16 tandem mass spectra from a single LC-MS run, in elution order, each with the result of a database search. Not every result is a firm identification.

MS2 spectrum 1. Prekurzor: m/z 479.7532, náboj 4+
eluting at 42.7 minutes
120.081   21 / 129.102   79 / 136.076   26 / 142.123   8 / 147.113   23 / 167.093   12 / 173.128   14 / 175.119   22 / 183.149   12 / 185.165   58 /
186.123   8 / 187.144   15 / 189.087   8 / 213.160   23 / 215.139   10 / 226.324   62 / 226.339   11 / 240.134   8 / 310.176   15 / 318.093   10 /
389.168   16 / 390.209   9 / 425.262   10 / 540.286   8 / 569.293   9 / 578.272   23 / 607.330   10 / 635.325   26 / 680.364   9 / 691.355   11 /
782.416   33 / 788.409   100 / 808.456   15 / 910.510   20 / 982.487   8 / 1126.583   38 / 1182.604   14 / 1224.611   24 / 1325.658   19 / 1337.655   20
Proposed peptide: VNVHGGAVSLGHPIGMSGAR
Estimated confidence: strong
Elemental formula: C81H134N28O24S; Mass error: -0.5 ppm
Interpreted peaks: 175.119 is y(1), 186.123 is a(2), 390.209 is y(4), 578.272 is y(6), 607.330 is a(7), 635.325 is b(7), 691.355 is y(7), 788.409 is y(8), 982.487 is y(10), 1182.604 is y(12)
Apparently also in the isolation window: VLVSEKLEDLHR [z=3] - 213.160 is b(2), 425.262 is y(3), 540.286 is y(4), 782.416 is y(6), 910.510 is y(7), 1126.583 is y(9)

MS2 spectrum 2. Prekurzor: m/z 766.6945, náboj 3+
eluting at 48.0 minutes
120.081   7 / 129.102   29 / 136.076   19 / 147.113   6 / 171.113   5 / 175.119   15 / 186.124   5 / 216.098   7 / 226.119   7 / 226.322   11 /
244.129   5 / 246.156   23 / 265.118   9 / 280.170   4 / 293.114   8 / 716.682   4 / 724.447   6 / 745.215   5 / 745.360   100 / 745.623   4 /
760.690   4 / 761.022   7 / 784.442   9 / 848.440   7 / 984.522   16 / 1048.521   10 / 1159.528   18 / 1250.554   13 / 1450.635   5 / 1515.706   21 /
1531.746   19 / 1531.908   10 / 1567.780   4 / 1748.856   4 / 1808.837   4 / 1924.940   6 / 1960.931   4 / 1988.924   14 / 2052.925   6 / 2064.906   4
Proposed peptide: YEEEVLSREDAEGRLM(+15.99)EAR
Estimated confidence: strong
Elemental formula: C94H152N28O37S; Mass error: +1.0 ppm
Interpreted peaks: 136.076 is Imm-Y, 175.119 is y(1), 246.156 is y(2), 265.118 is a(2), 293.114 is b(2), 745.360 is precursor-CH4SO+++, 760.690 is precursor-H2O+++, 761.022 is precursor-NH3+++, 784.442 is y(7)-CH4SO, 848.440 is y(7), 984.522 is y(9)-CH4SO, 1048.521 is y(9), 1250.554 is b(10), 1450.635 is b(12), 1988.924 is y(17)-NH3, 2052.925 is b(17)

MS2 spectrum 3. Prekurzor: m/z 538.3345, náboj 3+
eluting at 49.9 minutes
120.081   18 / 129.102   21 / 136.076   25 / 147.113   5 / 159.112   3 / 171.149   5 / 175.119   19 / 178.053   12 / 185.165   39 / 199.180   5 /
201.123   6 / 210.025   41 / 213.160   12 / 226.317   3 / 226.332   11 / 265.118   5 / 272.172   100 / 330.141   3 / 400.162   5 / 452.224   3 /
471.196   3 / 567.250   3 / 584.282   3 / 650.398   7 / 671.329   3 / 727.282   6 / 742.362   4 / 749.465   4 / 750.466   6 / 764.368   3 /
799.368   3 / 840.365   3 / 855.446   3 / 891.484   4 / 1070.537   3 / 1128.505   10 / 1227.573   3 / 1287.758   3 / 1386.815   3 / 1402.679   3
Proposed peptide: ILVKKEELTLEGIK
Estimated confidence: strong
Elemental formula: C74H133N17O22; Mass error: +0.3 ppm
Interpreted peaks: 129.102 is y(1)-H2O, 147.113 is y(1), 159.112 is y(3)++, 199.180 is a(2), 750.466 is y(13)++, 1287.758 is y(11), 1386.815 is y(12)
Apparently also in the isolation window: IVGSNASQLAHFDPR [z=3] - 175.119 is y(1), 213.160 is b(2), 272.172 is y(2), 671.329 is y(5), 742.362 is y(6), 855.446 is y(7), 1070.537 is y(9)

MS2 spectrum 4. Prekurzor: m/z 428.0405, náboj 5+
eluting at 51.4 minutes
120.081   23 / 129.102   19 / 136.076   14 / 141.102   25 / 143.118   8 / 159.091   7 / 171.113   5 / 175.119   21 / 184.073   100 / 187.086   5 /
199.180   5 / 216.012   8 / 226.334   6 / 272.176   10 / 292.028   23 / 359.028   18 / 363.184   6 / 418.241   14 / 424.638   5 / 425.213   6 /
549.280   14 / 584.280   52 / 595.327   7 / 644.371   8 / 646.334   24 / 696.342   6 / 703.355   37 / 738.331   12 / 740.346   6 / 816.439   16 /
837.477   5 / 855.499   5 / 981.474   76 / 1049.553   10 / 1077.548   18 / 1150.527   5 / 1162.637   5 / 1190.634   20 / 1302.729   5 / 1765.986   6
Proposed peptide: QEIHYARPVIILGPMKDR
Estimated confidence: strong
Elemental formula: C96H158N28O25S; Mass error: -0.6 ppm
Interpreted peaks: 136.076 is Imm-Y, 175.119 is y(1), 418.241 is y(3), 424.638 is precursor-NH3^5, 549.280 is y(4), 595.327 is b(10)-H2O++, 646.334 is y(5), 703.355 is y(6), 816.439 is y(7), 1077.548 is b(9)-NH3, 1190.634 is b(10)-NH3, 1302.729 is b(11)-H2O, 1765.986 is y(15)

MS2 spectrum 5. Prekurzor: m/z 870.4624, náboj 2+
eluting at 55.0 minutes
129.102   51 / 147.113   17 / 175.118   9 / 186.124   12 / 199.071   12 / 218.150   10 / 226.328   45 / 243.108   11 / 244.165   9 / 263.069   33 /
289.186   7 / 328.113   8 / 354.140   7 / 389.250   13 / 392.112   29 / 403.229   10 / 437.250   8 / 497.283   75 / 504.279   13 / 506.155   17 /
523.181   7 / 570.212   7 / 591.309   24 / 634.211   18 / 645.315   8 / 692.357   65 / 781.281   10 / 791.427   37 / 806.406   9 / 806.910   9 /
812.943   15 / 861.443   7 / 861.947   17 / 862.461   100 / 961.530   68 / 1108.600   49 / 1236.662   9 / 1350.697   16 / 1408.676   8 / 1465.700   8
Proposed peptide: DREGFFTNGLTLGGKK
Estimated confidence: strong
Elemental formula: C77H122N22O24; Mass error: +5.8 ppm
Interpreted peaks: 129.102 is y(1)-H2O, 147.113 is y(1), 389.250 is y(4), 812.943 is y(15)++, 861.443 is precursor-H2O++, 861.947 is precursor-NH3++, 1408.676 is b(13), 1465.700 is b(14)

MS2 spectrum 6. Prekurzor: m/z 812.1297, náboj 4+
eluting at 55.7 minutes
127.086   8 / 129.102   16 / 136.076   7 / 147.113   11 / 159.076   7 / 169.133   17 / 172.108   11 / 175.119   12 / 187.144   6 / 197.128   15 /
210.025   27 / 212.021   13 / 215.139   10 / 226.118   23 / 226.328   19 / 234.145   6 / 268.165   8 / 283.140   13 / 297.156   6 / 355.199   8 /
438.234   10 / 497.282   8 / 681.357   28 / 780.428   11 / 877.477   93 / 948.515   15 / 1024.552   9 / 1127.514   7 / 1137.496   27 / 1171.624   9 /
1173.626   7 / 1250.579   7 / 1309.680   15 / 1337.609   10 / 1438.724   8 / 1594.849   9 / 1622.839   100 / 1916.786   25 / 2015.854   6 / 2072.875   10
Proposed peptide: ASGANYSFHKESSC(+57.02)FQDVGPQAPVGSVYQK
Estimated confidence: strong
Elemental formula: C142H209N39O47S; Mass error: +0.4 ppm
Interpreted peaks: 129.102 is y(1)-H2O, 136.076 is Imm-Y, 147.113 is y(1), 159.076 is b(2), 268.165 is int. APV, 283.140 is int. GPQ, 297.156 is int. PQA, 438.234 is y(3), 681.357 is y(6), 780.428 is y(7), 877.477 is y(8), 948.515 is y(9), 1173.626 is y(11), 1916.786 is b(17), 2015.854 is b(18), 2072.875 is b(19)

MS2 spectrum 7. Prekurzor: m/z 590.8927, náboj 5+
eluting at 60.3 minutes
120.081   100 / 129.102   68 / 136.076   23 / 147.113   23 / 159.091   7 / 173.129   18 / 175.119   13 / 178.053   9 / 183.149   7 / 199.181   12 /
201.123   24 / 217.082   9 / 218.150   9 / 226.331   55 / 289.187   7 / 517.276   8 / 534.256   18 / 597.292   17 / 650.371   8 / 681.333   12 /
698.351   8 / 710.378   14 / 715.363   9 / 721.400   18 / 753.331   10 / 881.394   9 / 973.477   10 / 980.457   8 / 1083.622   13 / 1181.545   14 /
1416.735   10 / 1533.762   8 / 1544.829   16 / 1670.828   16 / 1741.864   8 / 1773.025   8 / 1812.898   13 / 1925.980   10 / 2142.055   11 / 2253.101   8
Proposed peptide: KFEEFQTDLAAHEERVNEVNQFAAK
Estimated confidence: strong
Elemental formula: C130H196N36O43; Mass error: +0.5 ppm
Interpreted peaks: 120.081 is Imm-F, 129.102 is y(1)-H2O, 147.113 is y(1), 201.123 is y(2)-NH3, 217.082 is int. TD, 218.150 is y(2), 289.187 is y(3), 534.256 is b(4), 1533.762 is y(13), 1670.828 is y(14), 1741.864 is y(15), 1812.898 is y(16), 1925.980 is y(17), 2142.055 is y(19), 2253.101 is y(20)-NH3

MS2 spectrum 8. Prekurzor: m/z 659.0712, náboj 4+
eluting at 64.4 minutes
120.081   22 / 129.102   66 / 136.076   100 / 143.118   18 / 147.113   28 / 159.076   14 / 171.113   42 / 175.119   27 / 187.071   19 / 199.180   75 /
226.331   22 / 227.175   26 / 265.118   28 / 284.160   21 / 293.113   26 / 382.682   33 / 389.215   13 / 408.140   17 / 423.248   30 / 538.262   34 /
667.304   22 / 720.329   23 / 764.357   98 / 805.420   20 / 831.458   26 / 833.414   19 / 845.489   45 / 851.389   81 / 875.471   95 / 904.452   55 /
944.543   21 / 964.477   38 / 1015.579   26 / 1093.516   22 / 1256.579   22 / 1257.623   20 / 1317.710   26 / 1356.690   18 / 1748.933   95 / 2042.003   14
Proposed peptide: LGEYEDVSKVEKYEISPEAYER
Estimated confidence: strong
Elemental formula: C117H177N27O42; Mass error: +0.5 ppm
Interpreted peaks: 136.076 is Imm-Y, 143.118 is a(2), 171.113 is b(2), 175.119 is y(1), 382.682 is y(6)++, 408.140 is int. YED, 538.262 is y(4), 667.304 is y(5), 764.357 is y(6), 851.389 is y(7), 964.477 is y(8), 1093.516 is y(9), 1256.579 is y(10), 2042.003 is y(17)

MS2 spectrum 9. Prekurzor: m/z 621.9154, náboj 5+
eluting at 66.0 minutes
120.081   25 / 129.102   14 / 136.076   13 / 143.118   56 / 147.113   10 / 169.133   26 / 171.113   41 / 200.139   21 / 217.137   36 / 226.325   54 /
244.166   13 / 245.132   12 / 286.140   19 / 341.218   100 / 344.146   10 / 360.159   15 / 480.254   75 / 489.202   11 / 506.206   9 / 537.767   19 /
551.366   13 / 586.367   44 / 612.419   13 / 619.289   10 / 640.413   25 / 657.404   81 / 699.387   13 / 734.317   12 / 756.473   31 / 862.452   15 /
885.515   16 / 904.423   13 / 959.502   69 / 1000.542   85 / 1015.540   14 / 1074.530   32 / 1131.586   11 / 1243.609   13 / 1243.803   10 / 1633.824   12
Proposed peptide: RVIISAPSADAPMFVM(+15.99)GVNHEKYDNSLK
Estimated confidence: very weak
Alternatives: RVIISAPSADAPM(+15.99)FVMGVNHEKYDNSLK [very weak]
The fragments leave the site open.
Interpreted peaks, taking the likeliest candidate: 120.081 is b(2)-NH3++, 129.102 is y(1)-H2O, 136.076 is Imm-Y, 147.113 is y(1), 551.366 is b(5)-H2O, 612.419 is a(6), 640.413 is b(6)
Apparently also in the isolation window: GLDPYNMLPPK [z=2] - 171.113 is b(2), 244.166 is y(2), 286.140 is b(3), 341.218 is y(3), 699.387 is y(6), 862.452 is y(7), 904.423 is b(8), 959.502 is y(8), 1074.530 is y(9)

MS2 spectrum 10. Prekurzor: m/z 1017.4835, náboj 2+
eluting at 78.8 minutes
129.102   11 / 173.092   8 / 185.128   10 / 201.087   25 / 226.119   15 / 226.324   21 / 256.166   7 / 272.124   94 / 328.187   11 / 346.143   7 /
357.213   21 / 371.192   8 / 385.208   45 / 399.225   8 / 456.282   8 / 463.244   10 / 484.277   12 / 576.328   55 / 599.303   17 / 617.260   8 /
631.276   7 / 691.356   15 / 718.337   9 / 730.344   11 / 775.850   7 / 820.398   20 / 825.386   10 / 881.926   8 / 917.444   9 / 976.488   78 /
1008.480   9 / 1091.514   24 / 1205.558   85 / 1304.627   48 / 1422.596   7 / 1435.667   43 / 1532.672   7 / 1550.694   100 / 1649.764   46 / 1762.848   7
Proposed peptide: EAALVDMVNDGVEDLRC(+57.02)K
Estimated confidence: very strong
Elemental formula: C83H140N24O31S2; Mass error: -1.6 ppm
Interpreted peaks: 129.102 is y(1)-H2O, 173.092 is a(2), 185.128 is int. AL, 201.087 is b(2), 256.166 is int. AAL, 272.124 is b(3), 328.187 is int. LVD, 346.143 is int. VDM, 357.213 is a(4), 385.208 is b(4), 399.225 is int. ALVD, 456.282 is a(5), 463.244 is y(3), 484.277 is b(5), 576.328 is y(4), 599.303 is b(6), 691.356 is y(5), 718.337 is y(12)++, 730.344 is b(7), 775.850 is y(13)++, 820.398 is y(6), 825.386 is y(14)++, 881.926 is y(15)++, 917.444 is y(16)++, 976.488 is y(8), 1008.480 is precursor-H2O++, 1091.514 is y(9), 1205.558 is y(10), 1304.627 is y(11), 1435.667 is y(12), 1532.672 is y(13)-H2O, 1550.694 is y(13), 1649.764 is y(14), 1762.848 is y(15)

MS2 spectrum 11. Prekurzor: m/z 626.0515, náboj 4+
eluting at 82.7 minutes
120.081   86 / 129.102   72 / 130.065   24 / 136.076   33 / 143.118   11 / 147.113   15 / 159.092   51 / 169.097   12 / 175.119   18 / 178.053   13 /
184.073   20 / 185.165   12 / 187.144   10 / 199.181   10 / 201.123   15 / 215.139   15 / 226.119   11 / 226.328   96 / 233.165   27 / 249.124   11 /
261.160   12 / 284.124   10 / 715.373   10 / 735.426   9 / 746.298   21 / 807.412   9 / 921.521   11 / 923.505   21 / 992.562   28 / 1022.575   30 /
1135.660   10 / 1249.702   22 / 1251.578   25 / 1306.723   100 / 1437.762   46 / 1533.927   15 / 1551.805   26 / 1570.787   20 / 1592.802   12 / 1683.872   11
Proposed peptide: EFKDEDWNMGNIVYTLTNRR
Estimated confidence: strong
Elemental formula: C109H165N31O35S; Mass error: -1.4 ppm
Interpreted peaks: 120.081 is Imm-F, 136.076 is Imm-Y, 159.092 is Imm-W, 175.119 is y(1), 187.144 is int. TL-CO, 215.139 is int. TL, 249.124 is a(2), 746.298 is b(6)-H2O, 923.505 is y(7), 1022.575 is y(8), 1135.660 is y(9), 1249.702 is y(10), 1306.723 is y(11), 1437.762 is y(12), 1551.805 is y(13)

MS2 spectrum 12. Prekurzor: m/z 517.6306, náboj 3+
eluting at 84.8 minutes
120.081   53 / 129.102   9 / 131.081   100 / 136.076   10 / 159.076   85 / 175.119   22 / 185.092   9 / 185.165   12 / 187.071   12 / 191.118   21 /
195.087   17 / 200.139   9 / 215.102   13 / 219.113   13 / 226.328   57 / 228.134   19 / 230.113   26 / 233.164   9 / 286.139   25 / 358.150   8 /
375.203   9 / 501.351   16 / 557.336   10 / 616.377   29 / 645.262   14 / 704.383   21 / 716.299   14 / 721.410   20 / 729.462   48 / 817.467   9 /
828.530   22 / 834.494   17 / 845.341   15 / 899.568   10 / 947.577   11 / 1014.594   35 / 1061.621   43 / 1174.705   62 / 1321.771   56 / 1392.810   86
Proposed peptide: SAAFLNLIGFVSRR
Estimated confidence: very strong
Elemental formula: C71H115N21O18; Mass error: -1.9 ppm
Interpreted peaks: 120.081 is Imm-F, 131.081 is a(2), 159.076 is b(2), 175.119 is y(1), 191.118 is int. AF-CO, 200.139 is int. LN-CO, 219.113 is int. AF, 228.134 is int. LN, 230.113 is b(3), 375.203 is int. FLN, 704.383 is y(6)-NH3, 721.410 is y(6), 817.467 is y(7)-NH3, 834.494 is y(7), 947.577 is y(8), 1061.621 is y(9), 1174.705 is y(10), 1321.771 is y(11), 1392.810 is y(12)
Apparently also in the isolation window: GHYTEGAELVDAVLDVVRK [z=4] - 195.087 is b(2), 358.150 is b(3), 501.351 is y(4), 616.377 is y(5), 645.262 is b(6), 716.299 is b(7), 729.462 is y(6), 828.530 is y(7), 845.341 is b(8), 899.568 is y(8), 1014.594 is y(9)

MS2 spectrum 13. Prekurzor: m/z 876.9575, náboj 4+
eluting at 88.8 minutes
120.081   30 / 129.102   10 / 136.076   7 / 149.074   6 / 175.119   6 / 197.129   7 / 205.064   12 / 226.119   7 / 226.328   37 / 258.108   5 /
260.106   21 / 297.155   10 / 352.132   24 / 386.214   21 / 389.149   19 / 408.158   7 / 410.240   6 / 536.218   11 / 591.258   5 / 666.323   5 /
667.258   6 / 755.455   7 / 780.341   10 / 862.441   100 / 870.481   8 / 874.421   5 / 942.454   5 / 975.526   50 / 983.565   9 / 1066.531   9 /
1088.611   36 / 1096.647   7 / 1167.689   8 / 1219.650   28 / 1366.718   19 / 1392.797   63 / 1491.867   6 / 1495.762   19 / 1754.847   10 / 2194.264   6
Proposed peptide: M(+15.99)GFAEEAPYDAIHVGAAAPVVPQALIDQLKPGGR
Estimated confidence: strong
Elemental formula: C157H246N42O47S; Mass error: +3.9 ppm
Interpreted peaks: 120.081 is Imm-F, 136.076 is Imm-Y, 175.119 is y(1), 205.064 is b(2), 297.155 is int. PQA, 352.132 is b(3), 386.214 is y(4), 410.240 is int. PQAL, 755.455 is y(7), 870.481 is y(8), 983.565 is y(9), 1088.611 is y(22)-H2O++, 1096.647 is y(10), 1167.689 is y(11), 1392.797 is y(13), 1491.867 is y(14), 2194.264 is y(22)

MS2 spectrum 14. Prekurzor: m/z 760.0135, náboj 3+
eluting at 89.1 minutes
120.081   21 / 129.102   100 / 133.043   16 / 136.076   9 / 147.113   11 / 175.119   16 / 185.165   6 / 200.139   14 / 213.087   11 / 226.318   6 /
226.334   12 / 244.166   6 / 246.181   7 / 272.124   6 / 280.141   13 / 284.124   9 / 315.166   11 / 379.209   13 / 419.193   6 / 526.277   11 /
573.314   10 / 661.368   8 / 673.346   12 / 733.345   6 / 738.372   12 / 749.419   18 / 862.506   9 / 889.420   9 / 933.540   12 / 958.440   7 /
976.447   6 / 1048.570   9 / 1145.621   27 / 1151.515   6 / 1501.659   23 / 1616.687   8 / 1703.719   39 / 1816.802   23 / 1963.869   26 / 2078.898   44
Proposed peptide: AKDFLSDMAMSEVDRFMER
Estimated confidence: strong
Elemental formula: C96H152N26O32S3; Mass error: -1.8 ppm
Interpreted peaks: 120.081 is Imm-F, 175.119 is y(1), 200.139 is b(2), 315.166 is b(3), 738.372 is y(5), 1151.515 is y(9)-NH3, 1501.659 is y(12), 1616.687 is y(13), 1703.719 is y(14), 1816.802 is y(15), 1963.869 is y(16), 2078.898 is y(17)

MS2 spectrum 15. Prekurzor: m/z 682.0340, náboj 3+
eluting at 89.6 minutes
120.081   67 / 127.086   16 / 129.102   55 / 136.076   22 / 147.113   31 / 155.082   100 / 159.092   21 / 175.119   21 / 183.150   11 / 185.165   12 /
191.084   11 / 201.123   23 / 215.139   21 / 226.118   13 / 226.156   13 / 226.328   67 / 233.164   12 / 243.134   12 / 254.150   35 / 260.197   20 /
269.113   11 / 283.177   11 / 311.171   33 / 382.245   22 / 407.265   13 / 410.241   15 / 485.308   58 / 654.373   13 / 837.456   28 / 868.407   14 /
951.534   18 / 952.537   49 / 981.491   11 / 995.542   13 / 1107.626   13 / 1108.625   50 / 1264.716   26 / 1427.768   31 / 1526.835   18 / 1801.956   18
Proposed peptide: LEQFVSILMESIPPRER
Estimated confidence: strong
Elemental formula: C91H150N24O27S; Mass error: -1.0 ppm
Interpreted peaks: 120.081 is Imm-F, 175.119 is y(1), 215.139 is a(2), 243.134 is b(2), 654.373 is y(5), 837.456 is y(14)++, 1427.768 is y(12), 1526.835 is y(13), 1801.956 is y(15)

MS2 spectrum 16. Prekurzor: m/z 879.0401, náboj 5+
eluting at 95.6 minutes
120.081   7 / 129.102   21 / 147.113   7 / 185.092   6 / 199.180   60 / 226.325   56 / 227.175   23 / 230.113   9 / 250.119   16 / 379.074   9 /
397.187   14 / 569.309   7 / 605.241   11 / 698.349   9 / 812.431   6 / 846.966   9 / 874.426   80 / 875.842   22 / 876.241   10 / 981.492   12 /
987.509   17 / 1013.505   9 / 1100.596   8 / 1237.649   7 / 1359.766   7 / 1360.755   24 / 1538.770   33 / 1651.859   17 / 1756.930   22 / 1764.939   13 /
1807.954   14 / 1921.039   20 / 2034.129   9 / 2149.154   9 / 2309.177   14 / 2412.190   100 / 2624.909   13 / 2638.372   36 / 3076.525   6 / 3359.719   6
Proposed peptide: QTIGNSC(+57.02)GTIGLIHAVANNQDKLEFEDGSVLKQFLSETEK
Estimated confidence: weak
Interpreted peaks: 120.081 is Imm-F, 129.102 is y(1)-H2O, 147.113 is y(1), 230.113 is b(2), 981.492 is y(8), 1538.770 is y(27)++, 1651.859 is y(29)++, 3076.525 is y(27), 3359.719 is y(30)

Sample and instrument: The analysed material came from Rattus norvegicus. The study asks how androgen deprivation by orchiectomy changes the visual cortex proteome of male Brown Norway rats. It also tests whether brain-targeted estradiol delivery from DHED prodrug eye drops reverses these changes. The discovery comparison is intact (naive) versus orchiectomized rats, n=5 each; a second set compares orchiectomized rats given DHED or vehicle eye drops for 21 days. Visual cortex homogenized in 8 M urea, reduced, alkylated, trypsin digested, C18 cleanup; nanoLC on PepMap Neo C18 with Orbitrap Exploris 480, positive mode, DDA (90 min gradient) and DIA (60 min, variable 8 m/z windows). Recorded for this sample: strain: Brown Norway; material: visual cortex; treatment: orchiectomy. Digestion was done with trypsin. Instrument | Orbitrap Exploris 480.